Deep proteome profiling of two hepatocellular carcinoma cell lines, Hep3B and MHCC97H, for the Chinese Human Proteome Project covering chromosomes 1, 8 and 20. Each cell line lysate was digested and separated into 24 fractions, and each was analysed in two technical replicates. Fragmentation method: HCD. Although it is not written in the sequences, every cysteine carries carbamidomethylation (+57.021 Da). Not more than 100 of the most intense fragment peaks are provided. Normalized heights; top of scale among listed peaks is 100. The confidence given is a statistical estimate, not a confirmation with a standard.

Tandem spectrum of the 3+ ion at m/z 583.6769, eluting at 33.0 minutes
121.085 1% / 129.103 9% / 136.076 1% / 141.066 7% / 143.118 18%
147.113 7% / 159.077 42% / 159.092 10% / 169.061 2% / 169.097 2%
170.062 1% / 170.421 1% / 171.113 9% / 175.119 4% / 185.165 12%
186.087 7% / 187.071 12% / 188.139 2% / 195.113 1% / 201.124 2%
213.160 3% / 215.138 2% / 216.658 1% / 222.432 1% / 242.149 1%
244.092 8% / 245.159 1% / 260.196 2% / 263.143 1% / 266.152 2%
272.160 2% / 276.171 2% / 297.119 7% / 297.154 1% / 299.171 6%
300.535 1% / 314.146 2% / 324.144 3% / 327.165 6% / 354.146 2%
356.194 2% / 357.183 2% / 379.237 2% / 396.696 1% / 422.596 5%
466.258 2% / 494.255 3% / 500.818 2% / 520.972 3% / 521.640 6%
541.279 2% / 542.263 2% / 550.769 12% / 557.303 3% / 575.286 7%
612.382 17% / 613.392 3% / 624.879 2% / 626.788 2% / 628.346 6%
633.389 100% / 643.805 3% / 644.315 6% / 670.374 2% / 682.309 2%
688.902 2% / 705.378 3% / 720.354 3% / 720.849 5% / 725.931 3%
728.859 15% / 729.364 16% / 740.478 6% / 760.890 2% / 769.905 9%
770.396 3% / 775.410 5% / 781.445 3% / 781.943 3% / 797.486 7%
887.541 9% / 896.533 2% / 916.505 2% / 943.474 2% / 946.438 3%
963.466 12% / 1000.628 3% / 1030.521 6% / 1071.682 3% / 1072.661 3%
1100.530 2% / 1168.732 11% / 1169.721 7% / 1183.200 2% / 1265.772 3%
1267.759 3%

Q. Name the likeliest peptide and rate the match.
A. GLQGQPPALFKPQLVR
Match confidence: 99%
Also possible: none found

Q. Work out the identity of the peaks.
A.
m/z 633.389: y(11) 2+
m/z 143.118: a(2)
m/z 612.382: y(5)
m/z 887.541: y(7)
m/z 171.113: b(2)
m/z 740.478: y(6)
m/z 299.171: b(3)
m/z 175.119: y(1)
m/z 1265.772: y(11)
m/z 781.943: y(14)-NH3 2+ iso1
m/z 725.931: y(13) 2+
m/z 1000.628: y(8)
m/z 781.445: y(14)-NH3 2+
m/z 356.194: b(4)
m/z 314.146: internal QGQ
m/z 500.818: y(8) 2+
m/z 379.237: internal PPAL
m/z 624.879: y(11)-NH3 2+
m/z 688.902: y(12)-NH3 2+
m/z 266.152: internal PPA

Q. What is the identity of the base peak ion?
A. m/z 633.389 is assigned as y(11) 2+, that is, the last 11 residues (PPALFKPQLVR), charge 2+.

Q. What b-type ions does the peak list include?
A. b2, b3 and b4.

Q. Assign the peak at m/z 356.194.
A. Peak m/z 356.194 -> b(4): the first 4 residues (GLQG), charge 1+.

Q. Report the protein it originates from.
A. AP-5 complex subunit beta-1 (AP5B1, Q2VPB7), residues 299 to 314.